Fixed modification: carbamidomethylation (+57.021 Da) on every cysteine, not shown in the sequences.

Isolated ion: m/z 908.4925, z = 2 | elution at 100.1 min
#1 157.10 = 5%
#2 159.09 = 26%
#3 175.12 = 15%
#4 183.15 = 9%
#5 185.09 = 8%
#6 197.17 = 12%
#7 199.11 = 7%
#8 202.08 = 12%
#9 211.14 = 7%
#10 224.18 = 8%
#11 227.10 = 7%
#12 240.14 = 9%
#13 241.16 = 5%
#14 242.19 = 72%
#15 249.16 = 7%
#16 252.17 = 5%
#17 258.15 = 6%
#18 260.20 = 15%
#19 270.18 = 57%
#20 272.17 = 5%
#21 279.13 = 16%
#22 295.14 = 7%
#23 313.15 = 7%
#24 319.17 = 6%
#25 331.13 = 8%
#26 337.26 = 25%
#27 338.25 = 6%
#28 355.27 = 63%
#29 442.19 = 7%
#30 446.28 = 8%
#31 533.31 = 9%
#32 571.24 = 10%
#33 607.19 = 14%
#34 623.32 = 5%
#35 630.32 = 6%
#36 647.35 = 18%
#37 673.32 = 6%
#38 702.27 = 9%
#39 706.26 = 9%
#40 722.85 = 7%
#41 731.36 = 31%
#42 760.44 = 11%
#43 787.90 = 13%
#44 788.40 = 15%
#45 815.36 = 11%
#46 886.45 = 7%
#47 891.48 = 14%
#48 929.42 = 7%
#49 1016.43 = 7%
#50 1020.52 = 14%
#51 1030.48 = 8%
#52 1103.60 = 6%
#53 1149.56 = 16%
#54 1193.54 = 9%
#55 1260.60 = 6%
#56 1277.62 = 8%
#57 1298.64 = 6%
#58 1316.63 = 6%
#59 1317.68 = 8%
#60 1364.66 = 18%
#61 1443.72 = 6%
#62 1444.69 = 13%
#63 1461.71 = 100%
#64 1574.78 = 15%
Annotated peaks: 1461.71 -> y12, 242.19 -> b2, 355.27 -> b3, 731.36 -> y12++, 159.09 -> Imm-W, 337.26 -> b3-H2O, 1364.66 -> y11, 647.35 -> y5, 1149.56 -> y9, 260.20 -> y2, 1574.78 -> y13, 788.40 -> y13++ iso1, 1020.52 -> y8, 891.48 -> y7, 787.90 -> y13++, 1444.69 -> y12-NH3, 202.08 -> internal NS, 760.44 -> y6, 571.24 -> internal PSQEE, 183.15 -> internal LP-CO, 533.31 -> y4, 1277.62 -> y10, 185.09 -> internal PS, 446.28 -> y3, 224.18 -> b2-H2O, 211.14 -> internal LP, 295.14 -> internal PSQ-H2O, 313.15 -> internal PSQ, 722.85 -> y12-NH3++, 630.32 -> y5-NH3, 1260.60 -> y10-NH3, 157.10 -> internal PS-CO
Proposed peptides:
* LKLPSQEEMLNSWLK [secure, 99%]
Modified residues: none
Protein: Flavin-containing monooxygenase (FMO1, D7PGZ3)
Protein's organism: Bombyx mori

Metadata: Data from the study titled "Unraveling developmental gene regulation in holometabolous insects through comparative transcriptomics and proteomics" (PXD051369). Source species: Bombyx mori. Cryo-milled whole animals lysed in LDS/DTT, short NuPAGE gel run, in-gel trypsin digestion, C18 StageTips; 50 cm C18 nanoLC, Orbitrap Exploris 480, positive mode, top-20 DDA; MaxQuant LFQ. Proteolysis was carried out with trypsin. Spectra were recorded on Orbitrap Exploris 480 using HCD fragmentation.